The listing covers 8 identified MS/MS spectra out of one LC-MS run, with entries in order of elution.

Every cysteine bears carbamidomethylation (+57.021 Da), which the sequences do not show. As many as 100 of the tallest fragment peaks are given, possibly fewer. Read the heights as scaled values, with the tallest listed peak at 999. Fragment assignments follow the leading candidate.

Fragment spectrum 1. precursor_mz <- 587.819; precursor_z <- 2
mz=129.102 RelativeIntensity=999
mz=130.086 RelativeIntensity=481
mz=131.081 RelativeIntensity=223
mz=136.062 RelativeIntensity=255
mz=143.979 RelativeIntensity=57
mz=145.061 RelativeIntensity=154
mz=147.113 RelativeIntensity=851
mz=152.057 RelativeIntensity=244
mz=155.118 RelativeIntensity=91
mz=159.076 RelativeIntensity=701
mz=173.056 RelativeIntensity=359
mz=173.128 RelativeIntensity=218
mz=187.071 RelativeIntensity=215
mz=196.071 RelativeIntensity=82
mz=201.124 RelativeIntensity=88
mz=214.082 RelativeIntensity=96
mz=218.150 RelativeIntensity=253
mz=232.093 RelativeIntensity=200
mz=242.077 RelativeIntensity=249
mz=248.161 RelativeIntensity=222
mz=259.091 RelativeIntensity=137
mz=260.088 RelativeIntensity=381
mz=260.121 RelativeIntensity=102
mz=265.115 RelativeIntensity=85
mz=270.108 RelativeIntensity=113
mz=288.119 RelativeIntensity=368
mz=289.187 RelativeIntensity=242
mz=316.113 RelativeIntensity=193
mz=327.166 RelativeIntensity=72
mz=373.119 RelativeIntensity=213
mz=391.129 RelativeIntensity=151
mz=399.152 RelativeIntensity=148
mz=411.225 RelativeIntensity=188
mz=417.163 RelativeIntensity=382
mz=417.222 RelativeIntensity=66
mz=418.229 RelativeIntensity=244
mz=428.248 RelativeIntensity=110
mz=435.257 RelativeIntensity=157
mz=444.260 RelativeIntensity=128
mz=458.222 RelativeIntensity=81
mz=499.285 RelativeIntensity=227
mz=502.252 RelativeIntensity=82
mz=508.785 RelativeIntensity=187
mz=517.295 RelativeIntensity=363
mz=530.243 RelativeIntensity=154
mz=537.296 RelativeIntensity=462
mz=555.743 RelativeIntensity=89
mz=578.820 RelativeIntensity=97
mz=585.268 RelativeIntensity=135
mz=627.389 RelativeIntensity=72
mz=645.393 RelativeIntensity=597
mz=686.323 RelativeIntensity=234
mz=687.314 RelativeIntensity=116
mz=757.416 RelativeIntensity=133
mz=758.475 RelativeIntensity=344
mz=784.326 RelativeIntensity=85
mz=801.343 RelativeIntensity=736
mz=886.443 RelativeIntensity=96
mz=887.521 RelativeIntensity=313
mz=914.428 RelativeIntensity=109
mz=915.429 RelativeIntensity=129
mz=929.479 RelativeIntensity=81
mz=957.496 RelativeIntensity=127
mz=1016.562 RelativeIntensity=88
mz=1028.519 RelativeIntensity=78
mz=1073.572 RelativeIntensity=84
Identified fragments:
  147.113 y1 +K
  218.150 y2 +A
  289.187 y3 +A
  418.229 y4 +E
  517.295 y5 +V
  645.393 y6 +K
  758.475 y7 +I
  887.521 y8 +E
  444.260 y8++
  1016.562 y9 +E
  508.785 y9++
  1073.572 y10 +G
  537.296 y10++
  159.076 b2 +TG
  288.119 b3 +E
  417.163 b4 +E
  530.243 b5 +I
  757.416 b7 +KV
  886.443 b8 +E
  957.496 b9 +A
  1028.519 b10 +A
  129.102 y1-H2O
  130.086 y1-NH3
  201.124 y2-NH3
  499.285 y5-H2O
  627.389 y6-H2O
  435.257 y8-H2O++
  270.108 b3-H2O
  399.152 b4-H2O
  131.081 a2
  260.121 a3
  502.252 a5
  578.820 prec-H2O++
  187.071 internal GE
  259.091 internal EE
  316.113 internal GEE
  428.248 internal KVEA
Potential peptides:
#1 TGEEIKVEAAK [99%]
Explained intensity: 65%
Protein match: Histone-like DNA-binding protein (HU) (hup, Q1LHG6)
Residues: 66-76

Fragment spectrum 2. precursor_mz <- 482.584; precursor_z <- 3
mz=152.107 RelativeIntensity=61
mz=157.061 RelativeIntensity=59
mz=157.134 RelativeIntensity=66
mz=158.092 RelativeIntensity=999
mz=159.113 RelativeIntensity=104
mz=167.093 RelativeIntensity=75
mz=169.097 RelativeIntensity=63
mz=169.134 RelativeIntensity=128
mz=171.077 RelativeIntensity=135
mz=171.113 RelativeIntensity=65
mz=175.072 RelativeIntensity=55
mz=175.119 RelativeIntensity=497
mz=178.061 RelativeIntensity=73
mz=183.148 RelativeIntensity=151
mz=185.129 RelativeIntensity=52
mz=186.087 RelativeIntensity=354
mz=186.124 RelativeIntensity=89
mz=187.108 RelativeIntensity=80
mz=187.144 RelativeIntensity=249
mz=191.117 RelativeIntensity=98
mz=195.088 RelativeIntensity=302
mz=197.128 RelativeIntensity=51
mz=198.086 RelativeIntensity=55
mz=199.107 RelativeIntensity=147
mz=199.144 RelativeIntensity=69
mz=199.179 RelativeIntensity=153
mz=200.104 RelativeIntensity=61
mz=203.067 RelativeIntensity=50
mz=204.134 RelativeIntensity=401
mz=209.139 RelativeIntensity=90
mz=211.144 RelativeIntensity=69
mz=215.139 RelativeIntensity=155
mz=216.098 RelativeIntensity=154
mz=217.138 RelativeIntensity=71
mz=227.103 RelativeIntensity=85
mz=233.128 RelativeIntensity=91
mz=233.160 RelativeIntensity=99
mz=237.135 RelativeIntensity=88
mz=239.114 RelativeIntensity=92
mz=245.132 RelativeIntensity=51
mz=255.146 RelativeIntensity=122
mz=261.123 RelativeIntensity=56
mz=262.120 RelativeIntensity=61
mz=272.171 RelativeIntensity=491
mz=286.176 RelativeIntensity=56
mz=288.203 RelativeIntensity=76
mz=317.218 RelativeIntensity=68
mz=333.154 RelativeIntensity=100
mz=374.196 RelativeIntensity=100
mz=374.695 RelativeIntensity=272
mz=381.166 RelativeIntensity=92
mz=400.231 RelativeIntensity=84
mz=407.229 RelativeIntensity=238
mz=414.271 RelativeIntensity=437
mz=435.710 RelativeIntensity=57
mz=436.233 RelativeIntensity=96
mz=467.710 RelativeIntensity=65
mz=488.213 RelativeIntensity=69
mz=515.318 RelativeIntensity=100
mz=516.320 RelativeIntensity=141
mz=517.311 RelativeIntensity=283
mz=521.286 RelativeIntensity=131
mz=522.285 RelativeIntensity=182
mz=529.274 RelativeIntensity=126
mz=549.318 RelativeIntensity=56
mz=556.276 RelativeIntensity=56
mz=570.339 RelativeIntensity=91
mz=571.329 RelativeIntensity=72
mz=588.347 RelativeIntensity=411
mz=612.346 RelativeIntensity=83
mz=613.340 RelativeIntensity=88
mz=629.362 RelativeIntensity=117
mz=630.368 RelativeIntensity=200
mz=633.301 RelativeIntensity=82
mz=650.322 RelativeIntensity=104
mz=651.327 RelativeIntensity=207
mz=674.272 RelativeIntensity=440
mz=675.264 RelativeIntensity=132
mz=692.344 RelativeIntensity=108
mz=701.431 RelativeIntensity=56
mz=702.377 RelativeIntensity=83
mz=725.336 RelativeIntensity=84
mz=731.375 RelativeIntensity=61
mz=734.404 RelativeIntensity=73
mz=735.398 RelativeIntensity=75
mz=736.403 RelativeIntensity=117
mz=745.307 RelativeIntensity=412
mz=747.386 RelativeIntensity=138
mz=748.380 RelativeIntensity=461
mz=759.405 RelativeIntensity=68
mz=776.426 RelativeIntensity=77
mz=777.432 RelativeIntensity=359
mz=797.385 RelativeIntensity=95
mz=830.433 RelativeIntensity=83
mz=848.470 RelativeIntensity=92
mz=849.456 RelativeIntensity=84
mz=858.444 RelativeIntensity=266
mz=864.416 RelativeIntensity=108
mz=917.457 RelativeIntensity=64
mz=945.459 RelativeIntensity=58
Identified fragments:
  175.119 y1 +R
  288.203 y2 +I
  517.311 y4 +TQ
  588.347 y5 +A
  701.431 y6 +L
  488.213 b4
  674.272 b6 +AD
  745.307 b7 +A
  158.092 y1-NH3
  570.339 y5-H2O
  571.329 y5-NH3
  286.176 internal LAT
Potential peptides:
#1 SRDEADALATQIR [99%]
Explained intensity: 24%
Protein match: Short chain dehydrogenase/reductase SDR, oxidoreductase protein (Rmet_0182, Q1LS08)
Residues: 46-58
Probably mixed in: NAFNTPIGK, charge 2, m/z 481.26; its peaks: b2 186.087, y2 204.134, y3 317.218, b3 333.154, y4 414.271, y5 515.318, y6 629.362, y7 776.426

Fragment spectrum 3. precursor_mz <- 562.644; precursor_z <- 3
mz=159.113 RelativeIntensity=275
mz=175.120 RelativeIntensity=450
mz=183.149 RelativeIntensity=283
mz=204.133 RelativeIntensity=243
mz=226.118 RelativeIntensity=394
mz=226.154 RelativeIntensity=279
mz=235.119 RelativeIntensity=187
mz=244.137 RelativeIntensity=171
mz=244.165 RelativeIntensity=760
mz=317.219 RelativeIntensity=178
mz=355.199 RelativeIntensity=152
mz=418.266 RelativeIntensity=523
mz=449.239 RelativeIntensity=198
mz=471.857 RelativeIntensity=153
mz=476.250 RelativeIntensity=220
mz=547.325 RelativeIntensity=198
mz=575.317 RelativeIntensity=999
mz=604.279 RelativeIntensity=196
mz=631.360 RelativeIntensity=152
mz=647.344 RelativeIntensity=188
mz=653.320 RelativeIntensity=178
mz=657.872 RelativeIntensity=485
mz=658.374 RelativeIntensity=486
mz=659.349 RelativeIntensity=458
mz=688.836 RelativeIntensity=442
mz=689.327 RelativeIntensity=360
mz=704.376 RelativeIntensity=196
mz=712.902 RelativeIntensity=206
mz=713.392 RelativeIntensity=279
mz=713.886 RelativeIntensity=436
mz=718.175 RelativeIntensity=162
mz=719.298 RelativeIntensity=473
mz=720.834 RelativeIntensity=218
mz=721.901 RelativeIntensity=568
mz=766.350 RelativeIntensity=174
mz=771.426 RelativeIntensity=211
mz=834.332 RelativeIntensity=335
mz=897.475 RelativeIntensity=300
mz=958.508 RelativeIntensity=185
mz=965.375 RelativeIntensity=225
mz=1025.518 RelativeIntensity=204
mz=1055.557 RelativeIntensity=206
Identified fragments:
  317.219 y3 +GIK
  159.113 y3++
  418.266 y4 +T
  657.872 y12++
  721.901 y13++ +Q
  712.902 y13-H2O++
  713.392 y13-NH3++
  226.118 b3-H2O
  658.374 y12++ isotope
Potential peptides:
#1 GSVQTVRPLTNDTGIK [90%]
Explained intensity: 26%
Protein match: C-terminal processing peptidase (ctpA, Q1LRU0)
Residues: 341-356

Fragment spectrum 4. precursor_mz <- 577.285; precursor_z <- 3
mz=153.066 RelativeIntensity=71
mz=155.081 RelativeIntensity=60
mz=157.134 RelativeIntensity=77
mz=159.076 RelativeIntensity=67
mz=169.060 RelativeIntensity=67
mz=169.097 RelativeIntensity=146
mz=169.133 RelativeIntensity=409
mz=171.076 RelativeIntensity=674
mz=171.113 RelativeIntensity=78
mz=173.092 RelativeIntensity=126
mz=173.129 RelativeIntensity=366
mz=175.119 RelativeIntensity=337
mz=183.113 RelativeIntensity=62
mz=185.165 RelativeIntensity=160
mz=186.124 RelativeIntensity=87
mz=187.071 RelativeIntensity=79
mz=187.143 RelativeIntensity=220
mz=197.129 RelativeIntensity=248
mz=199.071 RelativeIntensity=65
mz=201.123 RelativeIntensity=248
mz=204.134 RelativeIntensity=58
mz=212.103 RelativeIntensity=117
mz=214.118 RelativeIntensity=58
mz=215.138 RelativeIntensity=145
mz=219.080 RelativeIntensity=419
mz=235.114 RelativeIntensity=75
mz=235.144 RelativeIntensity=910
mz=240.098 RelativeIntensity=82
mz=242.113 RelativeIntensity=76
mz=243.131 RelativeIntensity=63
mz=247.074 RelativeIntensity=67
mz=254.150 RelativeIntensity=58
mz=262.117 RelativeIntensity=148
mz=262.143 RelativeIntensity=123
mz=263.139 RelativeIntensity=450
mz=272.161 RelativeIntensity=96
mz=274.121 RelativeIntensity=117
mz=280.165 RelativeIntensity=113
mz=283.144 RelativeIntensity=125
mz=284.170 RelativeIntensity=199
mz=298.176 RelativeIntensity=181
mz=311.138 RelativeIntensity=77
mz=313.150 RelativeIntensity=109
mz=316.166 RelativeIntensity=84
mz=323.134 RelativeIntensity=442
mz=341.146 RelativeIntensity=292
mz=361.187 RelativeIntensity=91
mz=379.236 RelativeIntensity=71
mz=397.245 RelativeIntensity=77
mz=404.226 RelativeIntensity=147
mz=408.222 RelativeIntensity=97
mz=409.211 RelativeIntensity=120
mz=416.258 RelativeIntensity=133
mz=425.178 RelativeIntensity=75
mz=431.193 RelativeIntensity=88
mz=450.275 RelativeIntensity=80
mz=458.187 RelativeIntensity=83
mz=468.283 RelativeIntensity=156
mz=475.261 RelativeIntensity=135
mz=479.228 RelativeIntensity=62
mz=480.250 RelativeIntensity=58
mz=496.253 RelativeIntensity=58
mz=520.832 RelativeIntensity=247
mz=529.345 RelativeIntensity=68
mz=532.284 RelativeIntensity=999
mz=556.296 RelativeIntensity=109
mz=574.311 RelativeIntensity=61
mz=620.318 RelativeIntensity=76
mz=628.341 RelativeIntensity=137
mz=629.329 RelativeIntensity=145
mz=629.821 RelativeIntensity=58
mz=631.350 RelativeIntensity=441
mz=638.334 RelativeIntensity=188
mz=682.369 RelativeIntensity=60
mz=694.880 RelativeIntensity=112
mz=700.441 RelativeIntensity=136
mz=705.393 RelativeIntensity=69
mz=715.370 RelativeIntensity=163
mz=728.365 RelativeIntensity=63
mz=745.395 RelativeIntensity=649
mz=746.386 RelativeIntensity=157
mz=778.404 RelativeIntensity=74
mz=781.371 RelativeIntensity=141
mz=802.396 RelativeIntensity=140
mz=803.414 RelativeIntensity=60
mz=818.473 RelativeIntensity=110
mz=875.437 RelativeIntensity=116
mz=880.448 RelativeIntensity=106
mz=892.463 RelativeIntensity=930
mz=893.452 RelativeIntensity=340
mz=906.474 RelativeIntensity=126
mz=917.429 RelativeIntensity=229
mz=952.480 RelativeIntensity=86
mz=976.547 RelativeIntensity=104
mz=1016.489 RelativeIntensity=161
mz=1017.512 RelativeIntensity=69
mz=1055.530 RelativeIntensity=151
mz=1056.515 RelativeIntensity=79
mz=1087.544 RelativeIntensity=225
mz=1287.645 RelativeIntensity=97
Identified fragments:
  284.170 y2 +HK
  628.341 y6
  715.370 y7 +S
  802.396 y8 +S
  917.429 y9 +D
  1016.489 y10 +V
  1087.544 y11 +A
  1287.645 y13 +TV
  247.074 b2 +DM
  425.178 b4-H2O
  219.080 a2
Potential peptides:
#1 DMPVTVAVDSSGTSVHK [90%]
Explained intensity: 11%
Protein match: Fumarate hydratase class I (fumA, Q1LL24)
Residues: 487-503

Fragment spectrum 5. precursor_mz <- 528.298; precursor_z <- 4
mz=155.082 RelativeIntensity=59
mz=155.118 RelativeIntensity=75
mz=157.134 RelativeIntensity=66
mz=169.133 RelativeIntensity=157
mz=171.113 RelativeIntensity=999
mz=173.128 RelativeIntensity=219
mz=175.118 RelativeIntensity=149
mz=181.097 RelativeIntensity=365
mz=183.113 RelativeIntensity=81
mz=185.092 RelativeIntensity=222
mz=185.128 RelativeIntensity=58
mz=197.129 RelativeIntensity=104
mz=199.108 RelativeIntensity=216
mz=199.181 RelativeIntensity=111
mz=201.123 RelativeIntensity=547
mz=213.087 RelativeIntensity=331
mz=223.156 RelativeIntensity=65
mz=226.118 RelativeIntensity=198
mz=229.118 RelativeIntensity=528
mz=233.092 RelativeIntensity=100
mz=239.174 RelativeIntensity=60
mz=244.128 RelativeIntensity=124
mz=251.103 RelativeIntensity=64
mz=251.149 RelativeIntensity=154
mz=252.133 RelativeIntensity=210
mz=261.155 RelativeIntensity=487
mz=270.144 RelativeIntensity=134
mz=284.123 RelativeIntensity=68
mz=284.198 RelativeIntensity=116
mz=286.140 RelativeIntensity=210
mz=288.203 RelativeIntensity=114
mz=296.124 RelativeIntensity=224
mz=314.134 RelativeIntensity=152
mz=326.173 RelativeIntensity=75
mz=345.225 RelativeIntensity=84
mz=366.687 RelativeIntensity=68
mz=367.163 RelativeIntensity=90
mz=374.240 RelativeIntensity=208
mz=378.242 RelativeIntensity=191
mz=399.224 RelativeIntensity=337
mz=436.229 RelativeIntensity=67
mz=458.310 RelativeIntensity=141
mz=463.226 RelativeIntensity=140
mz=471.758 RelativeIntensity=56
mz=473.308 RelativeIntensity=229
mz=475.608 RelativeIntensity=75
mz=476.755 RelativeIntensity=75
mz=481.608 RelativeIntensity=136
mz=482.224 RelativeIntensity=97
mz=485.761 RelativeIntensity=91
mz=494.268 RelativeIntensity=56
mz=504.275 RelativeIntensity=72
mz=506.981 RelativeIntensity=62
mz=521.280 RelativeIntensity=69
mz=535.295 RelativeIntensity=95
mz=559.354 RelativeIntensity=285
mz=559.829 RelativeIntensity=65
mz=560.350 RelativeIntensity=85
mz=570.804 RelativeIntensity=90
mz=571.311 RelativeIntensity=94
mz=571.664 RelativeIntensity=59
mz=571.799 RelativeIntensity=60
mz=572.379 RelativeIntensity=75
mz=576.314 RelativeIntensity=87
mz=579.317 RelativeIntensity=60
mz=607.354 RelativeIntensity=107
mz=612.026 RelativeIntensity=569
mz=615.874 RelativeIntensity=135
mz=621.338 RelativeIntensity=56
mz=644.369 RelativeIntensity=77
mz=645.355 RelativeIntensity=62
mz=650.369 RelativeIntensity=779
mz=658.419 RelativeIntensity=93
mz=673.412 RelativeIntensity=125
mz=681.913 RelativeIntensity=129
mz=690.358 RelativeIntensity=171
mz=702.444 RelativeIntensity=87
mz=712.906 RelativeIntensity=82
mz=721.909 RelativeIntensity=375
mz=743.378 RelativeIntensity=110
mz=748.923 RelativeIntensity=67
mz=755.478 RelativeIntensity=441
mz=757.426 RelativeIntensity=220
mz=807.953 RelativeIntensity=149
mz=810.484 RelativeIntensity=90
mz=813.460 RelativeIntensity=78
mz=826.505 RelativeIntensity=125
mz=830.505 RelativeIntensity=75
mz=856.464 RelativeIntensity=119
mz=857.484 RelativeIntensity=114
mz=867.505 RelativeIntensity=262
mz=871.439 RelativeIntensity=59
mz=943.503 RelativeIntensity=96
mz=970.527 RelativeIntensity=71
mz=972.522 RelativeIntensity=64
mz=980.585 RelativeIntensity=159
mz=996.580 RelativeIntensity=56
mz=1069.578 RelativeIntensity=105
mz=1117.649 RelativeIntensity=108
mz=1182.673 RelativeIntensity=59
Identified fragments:
  261.155 y2 +NK
  374.240 y3 +L
  473.308 y4 +V
  572.379 y5 +V
  810.484 y7 +HT
  867.505 y8 +G
  980.585 y9 +L
  1117.649 y10 +H
  615.874 y11++ +I
  721.909 y13++ +PD
  481.608 y13+++
  757.426 y14++ +A
  807.953 y15++ +T
  970.527 y18++ +LDP
  171.113 b2 +LG
  284.198 b3 +L
  399.224 b4 +D
  244.128 y2-NH3
  607.354 y11-NH3++
  712.906 y13-H2O++
  748.923 y14-NH3++
  579.317 b6-H2O
  252.133 internal PTA-H2O
  270.144 internal PTA
  284.123 internal APD
  286.140 internal GLD
  296.124 internal DPT-H2O
  314.134 internal DPT
  326.173 internal LDP
  463.226 internal PDIH
  482.224 internal PTAPD
  576.314 internal PDIHL
Potential peptides:
#1 LGLDPTAPDIHLGHTVVLNK [99%]
Explained intensity: 38%
Protein match: Tyrosine--tRNA ligase (tyrS, Q1LRC3)
Residues: 56-75
Probably mixed in: DLAPVTLIGR, charge 2, m/z 527.82; its peaks: y1 175.118, b2 229.118, y3 345.225, y4 458.310, y5 559.354, y7 755.478

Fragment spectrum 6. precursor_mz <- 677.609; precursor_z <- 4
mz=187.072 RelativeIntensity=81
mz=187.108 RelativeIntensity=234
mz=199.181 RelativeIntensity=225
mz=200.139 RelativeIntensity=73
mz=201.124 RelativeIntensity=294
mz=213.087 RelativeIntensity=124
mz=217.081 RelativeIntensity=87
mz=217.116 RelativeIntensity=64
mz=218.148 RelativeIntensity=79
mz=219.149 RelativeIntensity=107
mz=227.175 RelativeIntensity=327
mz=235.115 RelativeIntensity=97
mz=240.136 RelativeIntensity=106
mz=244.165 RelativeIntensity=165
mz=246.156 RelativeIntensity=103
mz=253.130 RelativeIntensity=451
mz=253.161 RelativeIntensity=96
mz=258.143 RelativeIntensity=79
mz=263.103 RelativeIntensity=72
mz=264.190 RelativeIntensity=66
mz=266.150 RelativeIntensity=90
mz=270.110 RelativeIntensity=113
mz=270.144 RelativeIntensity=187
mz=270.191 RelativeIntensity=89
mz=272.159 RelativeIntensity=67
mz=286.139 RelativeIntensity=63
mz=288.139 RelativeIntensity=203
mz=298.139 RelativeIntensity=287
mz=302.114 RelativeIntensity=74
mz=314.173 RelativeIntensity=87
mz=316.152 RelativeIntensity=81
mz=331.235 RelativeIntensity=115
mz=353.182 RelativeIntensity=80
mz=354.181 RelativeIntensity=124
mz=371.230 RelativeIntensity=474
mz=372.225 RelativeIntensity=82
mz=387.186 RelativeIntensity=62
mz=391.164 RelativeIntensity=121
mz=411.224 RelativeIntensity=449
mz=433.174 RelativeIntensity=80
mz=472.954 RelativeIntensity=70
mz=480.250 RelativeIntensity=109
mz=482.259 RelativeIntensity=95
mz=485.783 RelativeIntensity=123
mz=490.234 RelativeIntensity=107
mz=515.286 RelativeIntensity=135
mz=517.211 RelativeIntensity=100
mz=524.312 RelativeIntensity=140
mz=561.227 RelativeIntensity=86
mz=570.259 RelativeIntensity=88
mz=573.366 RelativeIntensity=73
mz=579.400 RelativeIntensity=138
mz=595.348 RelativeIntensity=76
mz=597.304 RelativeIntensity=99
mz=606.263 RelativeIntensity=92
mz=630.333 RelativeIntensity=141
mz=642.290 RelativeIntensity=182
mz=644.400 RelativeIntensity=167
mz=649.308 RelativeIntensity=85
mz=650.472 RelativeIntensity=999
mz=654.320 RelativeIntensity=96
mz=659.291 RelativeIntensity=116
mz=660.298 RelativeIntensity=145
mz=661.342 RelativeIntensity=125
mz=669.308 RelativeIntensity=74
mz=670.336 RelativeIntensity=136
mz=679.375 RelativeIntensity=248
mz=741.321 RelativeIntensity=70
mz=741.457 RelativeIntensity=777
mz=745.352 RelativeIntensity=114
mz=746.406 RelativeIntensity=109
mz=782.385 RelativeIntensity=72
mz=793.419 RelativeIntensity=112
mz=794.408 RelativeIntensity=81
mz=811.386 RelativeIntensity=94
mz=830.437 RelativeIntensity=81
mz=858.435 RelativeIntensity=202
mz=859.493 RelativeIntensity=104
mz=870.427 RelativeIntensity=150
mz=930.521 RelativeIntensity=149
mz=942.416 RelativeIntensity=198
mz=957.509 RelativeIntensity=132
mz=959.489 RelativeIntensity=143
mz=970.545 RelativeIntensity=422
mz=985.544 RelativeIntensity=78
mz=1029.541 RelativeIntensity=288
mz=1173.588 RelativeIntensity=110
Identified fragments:
  218.148 y2 +AK
  331.235 y3 +I
  573.366 y5 +EL
  644.400 y6 +A
  741.457 y7 +P
  371.230 y7++
  286.139 b3 +DVA
  433.174 b4 +M(ox)
  669.308 b6 +HV
  811.386 b8 +AA
  942.416 b9 +M
  870.427 b17++
  200.139 y2-H2O
  201.124 y2-NH3
  187.108 a2
  258.143 a3
  272.159 internal LSA
  298.139 internal PAE
  314.173 internal AEL
  387.186 internal LSAD
  411.224 internal PAEL
  524.312 internal PAELI
  595.348 internal PAELIA
Potential peptides:
#1 DVAM(ox)HVAAMKPVSLSADQVPAELIAK [90%]
Explained intensity: 31%
Protein match: Elongation factor Ts (tsf, Q1LNF7)
Residues: 174-199

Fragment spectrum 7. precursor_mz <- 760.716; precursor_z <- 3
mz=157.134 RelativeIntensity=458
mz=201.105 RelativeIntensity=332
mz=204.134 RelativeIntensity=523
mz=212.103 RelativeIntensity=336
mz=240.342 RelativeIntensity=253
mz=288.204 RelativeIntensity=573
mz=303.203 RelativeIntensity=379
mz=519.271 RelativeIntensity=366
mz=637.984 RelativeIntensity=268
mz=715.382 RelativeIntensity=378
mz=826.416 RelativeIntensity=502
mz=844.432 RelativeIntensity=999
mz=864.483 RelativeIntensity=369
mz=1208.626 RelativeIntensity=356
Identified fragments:
  204.134 y2 +GK
  303.203 y3 +V
  864.483 y8
  1208.626 y11 +SQE
  519.271 b5
  844.432 b8 +PVE
  826.416 b8-H2O
  212.103 internal PN
Potential peptides:
#1 HPNLGPVEPMSQEDIVSFVGK [90%]
Explained intensity: 63%
Protein match: Phosphoglycolate phosphatase (cbbZ2, Q1LIH7)
Residues: 47-67

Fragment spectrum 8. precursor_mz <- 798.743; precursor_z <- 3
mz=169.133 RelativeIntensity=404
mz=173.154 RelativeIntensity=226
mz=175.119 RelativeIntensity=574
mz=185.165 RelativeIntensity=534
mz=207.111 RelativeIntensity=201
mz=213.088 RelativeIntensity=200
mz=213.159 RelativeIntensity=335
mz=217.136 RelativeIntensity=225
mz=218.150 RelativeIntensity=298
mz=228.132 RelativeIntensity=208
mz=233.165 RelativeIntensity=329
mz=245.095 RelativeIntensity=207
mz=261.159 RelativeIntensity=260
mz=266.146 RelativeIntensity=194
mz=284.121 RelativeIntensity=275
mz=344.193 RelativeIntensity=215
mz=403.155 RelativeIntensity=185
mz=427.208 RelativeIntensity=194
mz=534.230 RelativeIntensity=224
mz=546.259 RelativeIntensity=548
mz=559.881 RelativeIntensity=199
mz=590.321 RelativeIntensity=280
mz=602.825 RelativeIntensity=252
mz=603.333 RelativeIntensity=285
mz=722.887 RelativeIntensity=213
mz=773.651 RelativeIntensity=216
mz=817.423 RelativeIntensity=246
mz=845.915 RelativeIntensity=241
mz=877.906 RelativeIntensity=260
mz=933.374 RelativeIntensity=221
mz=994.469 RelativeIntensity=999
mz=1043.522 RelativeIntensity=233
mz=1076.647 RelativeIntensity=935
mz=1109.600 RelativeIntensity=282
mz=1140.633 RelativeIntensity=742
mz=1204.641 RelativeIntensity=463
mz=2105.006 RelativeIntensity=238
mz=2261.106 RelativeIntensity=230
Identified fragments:
  175.119 y1 +R
  1204.641 y10
  602.825 y10++
  261.159 b2 +FI
  994.469 b8
  546.259 b9++ +P
  233.165 a2
Potential peptides:
#1 FIGMHFFNPVPM(ox)M(ox)ALVELIR [90%]
Explained intensity: 28%
Protein match: 3-hydroxybutyryl-CoA dehydrogenase (hbdA, Q1LRX8)
Residues: 136-155

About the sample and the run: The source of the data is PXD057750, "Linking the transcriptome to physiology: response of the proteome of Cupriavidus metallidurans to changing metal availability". The sample derives from Cupriavidus metallidurans CH34. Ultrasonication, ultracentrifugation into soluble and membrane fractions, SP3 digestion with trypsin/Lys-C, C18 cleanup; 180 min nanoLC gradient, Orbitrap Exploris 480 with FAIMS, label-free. Sample details: medium: Tris-buffered mineral salt medium with sodium gluconate. Proteins were subjected to digestion with trypsin. Fragment spectra were generated by HCD and measured on Orbitrap Exploris 480.